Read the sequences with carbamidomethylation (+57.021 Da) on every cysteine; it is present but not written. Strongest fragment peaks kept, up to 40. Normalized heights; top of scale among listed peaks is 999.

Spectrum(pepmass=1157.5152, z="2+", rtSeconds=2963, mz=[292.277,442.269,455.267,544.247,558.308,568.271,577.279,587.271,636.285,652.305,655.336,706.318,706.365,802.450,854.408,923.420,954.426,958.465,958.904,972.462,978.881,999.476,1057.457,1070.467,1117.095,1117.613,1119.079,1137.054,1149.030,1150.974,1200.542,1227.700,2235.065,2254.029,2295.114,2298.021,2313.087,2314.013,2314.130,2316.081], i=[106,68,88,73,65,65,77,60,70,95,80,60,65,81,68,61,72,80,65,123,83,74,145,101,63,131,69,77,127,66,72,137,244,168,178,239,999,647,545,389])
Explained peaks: y5 = 652.31; y7 +TT = 854.41; y9 +SE = 1070.47; y18++ = 1057.46; p = 2314.01
Candidates, best first:
  TVTVSSFFMDESETTNAEYR (prob. 60%)
Neutral mass: 2313.016 Da

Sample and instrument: Sample origin: Chryseobacterium nematophagum. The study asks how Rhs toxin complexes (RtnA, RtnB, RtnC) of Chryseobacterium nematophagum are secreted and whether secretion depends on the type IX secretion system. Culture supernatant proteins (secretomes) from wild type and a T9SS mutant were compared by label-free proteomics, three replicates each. Recorded for this sample: material: culture supernatant (secreted proteins); genotype: wild type; time: overnight culture; extract: TCA precipitation. Cleaved with trypsin. The experiment used timsTOF HT as its mass spectrometer.